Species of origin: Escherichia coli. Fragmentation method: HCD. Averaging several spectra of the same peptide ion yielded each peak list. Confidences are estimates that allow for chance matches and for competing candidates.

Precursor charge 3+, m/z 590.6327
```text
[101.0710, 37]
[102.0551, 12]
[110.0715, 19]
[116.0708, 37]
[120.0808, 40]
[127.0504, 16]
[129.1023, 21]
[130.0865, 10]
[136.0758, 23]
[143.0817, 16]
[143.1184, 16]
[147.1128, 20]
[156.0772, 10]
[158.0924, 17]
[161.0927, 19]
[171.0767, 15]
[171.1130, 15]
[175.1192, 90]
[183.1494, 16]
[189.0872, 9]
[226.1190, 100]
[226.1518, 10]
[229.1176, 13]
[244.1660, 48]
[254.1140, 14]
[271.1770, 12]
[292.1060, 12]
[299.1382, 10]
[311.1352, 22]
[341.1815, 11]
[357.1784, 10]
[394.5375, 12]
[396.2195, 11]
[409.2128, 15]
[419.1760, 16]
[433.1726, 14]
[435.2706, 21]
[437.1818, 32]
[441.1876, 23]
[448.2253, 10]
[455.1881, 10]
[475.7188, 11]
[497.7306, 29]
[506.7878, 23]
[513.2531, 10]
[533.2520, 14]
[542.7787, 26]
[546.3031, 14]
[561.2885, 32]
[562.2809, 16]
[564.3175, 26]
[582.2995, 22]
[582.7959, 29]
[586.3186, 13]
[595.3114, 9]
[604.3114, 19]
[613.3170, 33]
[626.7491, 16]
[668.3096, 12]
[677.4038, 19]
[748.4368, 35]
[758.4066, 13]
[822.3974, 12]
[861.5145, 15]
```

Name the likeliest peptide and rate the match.
- STQLDPTQLAIEFLR with a potassium ion in place of a proton (+37.956 Da); the site is not settled, probability 99%

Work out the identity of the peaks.
imm. Q: 101.07
imm. E: 102.06
imm. F: 120.08
y1-NH3: 158.09
a2: 161.09
b2-H2O: 171.08
y1: 175.12
b2: 189.09
y2-NH3: 271.18
b3-H2O: 299.14
y3: 435.27
y4-H2O: 546.30
y4: 564.32
y5: 677.40
y6: 748.44
y7: 861.51

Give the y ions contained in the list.
y1, y3, y4, y5, y6 and y7.

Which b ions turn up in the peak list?
b2.

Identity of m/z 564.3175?
m/z 564.3175 is identified as y4, representing the last 4 residues (EFLR), charge 1+.

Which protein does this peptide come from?
Uncharacterized protein YdiH (ydiH, P64476), residues 2 to 16.